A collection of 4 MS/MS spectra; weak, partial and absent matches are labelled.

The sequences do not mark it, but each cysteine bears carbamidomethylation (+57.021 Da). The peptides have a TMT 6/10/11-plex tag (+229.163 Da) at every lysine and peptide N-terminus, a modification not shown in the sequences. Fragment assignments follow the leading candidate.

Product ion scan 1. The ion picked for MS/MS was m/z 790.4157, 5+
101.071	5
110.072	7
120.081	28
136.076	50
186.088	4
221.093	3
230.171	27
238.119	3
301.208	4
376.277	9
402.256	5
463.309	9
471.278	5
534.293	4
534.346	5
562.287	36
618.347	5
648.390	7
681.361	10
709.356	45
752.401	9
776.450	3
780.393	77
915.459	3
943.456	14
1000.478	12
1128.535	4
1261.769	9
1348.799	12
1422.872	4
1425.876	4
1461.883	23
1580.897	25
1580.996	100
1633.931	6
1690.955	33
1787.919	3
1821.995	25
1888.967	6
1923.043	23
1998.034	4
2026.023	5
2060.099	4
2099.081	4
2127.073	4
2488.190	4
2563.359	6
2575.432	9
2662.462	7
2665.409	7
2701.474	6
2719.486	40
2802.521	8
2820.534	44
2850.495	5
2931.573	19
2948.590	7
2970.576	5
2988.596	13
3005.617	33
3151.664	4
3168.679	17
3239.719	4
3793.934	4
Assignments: immonium Q (101.07) | immonium H (110.07) | immonium F (120.08) | immonium Y (136.08) | int. GQ (186.09) | int. YG (221.09) | intact tag (230.17) | b1 (301.21) | y1 (376.28) | b2 (402.26) | y2 (463.31) | a3 (534.29) | y3 (534.35) | b3 (562.29) | y4 (648.39) | a4 (681.36) | b4 (709.36) | a5 (752.40) | y5 (776.45) | b5 (780.39) | a6 (915.46) | b6 (943.46) | b7 (1000.48) | b8 (1128.54) | y8 (1261.77) | y9 (1348.80) | y10 (1461.88) | y12 (1633.93) | y13 (1690.96) | b13 (1787.92) | y14 (1822.00) | b14 (1888.97) | y15 (1923.04) | a15 (1998.03) | b15 (2026.02) | y16 (2060.10) | a16 (2099.08) | b16 (2127.07) | y19 (2575.43) | y20 (2662.46) | y21-H2O (2701.47) | y21 (2719.49) | y22-H2O (2802.52) | y22 (2820.53) | y23-NH3 (2931.57) | y23 (2948.59) | y24-NH3 (2988.60) | y24 (3005.62) | y25-NH3 (3151.66) | y25 (3168.68) | y26 (3239.72)
Call: ATCFAYGQTGSGKTHTMGGDLSGKAQNASK
Confidence: firm
Competing matches: none close

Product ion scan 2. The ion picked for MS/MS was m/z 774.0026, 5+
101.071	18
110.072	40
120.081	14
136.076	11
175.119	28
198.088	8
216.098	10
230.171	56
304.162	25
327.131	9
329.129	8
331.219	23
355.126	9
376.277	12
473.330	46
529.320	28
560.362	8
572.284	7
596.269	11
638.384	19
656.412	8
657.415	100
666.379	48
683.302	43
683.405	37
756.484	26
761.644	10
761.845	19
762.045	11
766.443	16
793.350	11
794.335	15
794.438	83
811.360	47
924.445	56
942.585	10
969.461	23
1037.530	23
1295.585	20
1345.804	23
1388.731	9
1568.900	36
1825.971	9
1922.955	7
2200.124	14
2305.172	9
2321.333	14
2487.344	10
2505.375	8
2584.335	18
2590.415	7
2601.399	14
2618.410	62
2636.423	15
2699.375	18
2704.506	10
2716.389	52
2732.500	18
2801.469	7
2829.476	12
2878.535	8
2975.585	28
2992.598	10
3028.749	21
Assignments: none made
Call: no confident match

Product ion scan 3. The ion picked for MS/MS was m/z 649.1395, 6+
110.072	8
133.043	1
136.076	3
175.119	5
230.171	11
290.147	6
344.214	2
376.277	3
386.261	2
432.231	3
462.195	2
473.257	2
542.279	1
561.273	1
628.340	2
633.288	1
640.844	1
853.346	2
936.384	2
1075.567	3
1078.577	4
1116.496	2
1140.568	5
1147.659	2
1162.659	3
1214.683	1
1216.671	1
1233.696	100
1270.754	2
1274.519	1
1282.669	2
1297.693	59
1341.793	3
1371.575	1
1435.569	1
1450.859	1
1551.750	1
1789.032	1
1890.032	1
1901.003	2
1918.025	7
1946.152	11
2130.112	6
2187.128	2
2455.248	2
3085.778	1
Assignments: immonium H (110.07) | immonium C(cam) (133.04) | immonium Y (136.08) | y1 (175.12) | intact tag (230.17) | y2 (290.15) | b1 (344.21) | y4 (462.20) | b2 (473.26) | b3 (633.29) | y8 (853.35) | y9-CH4SO (936.38) | y13-CH4SO (1274.52) | y14-CH4SO (1371.58) | y14 (1435.57) | a10 (1890.03) | b10-NH3 (1901.00) | b10 (1918.03) | b12 (2130.11) | b13 (2187.13) | b17 (2455.25)
Call: NECNQCKAPKPDGPGGGPGGSHM[Oxidation]GGNYGDDR
Confidence: good
Competing matches: none close

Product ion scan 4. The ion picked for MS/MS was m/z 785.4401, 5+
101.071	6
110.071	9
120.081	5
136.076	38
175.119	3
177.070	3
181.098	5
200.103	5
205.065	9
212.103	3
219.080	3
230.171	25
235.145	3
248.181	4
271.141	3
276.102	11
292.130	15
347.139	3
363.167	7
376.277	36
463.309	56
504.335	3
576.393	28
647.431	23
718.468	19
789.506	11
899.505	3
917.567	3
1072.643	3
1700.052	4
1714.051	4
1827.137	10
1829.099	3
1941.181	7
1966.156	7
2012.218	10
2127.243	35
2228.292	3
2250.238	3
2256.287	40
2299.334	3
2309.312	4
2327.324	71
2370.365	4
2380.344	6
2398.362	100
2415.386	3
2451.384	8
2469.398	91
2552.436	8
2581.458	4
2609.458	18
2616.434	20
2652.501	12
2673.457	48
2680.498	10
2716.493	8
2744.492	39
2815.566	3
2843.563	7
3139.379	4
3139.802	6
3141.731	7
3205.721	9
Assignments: immonium Q (101.07) | immonium Y (136.08) | int. M[Oxidation]G-CO (177.07) | int. QA (200.10) | int. M[Oxidation]G (205.07) | int. AM[Oxidation] (219.08) | intact tag (230.17) | int. QAA (271.14) | int. AM[Oxidation]G (276.10) | int. YQ (292.13) | int. AAM[Oxidation]G (347.14) | int. YQA (363.17) | y1 (376.28) | y2 (463.31) | y3 (576.39) | y4 (647.43) | y5 (718.47) | y6 (789.51) | y7 (917.57) | b6 (1072.64) | b10 (1714.05) | b11 (1827.14) | b12 (1941.18) | b13 (2012.22) | b14 (2127.24) | a15 (2228.29) | b15 (2256.29) | a16 (2299.33) | b16-H2O (2309.31) | b16 (2327.32) | a17 (2370.37) | b17-H2O (2380.34) | b17 (2398.36) | b18-H2O (2451.38) | b18 (2469.40) | b19-CH4SO (2552.44) | b20-CH4SO (2609.46) | b19 (2616.43) | b20 (2673.46) | b21-CH4SO (2680.50) | a21 (2716.49) | b21 (2744.49) | a22 (2815.57) | b22 (2843.56) | b25-CH4SO (3141.73) | b25 (3205.72)
Call: AVGKEELGKNINADEAAAM[Oxidation]GAVYQAAALSK
Confidence: firm
Competing matches: none close

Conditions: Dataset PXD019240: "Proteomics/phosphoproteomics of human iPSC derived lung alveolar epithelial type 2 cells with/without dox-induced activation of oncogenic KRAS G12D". Sample organism: Homo sapiens. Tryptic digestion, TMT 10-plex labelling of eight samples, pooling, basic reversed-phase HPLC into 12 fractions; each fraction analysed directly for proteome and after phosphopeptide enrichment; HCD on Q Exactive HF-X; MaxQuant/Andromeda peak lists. Enzyme: trypsin. Instrument used: Q Exactive HF-X. Multiply charged fragments may be listed at their singly charged m/z, since the data were charge-deconvoluted.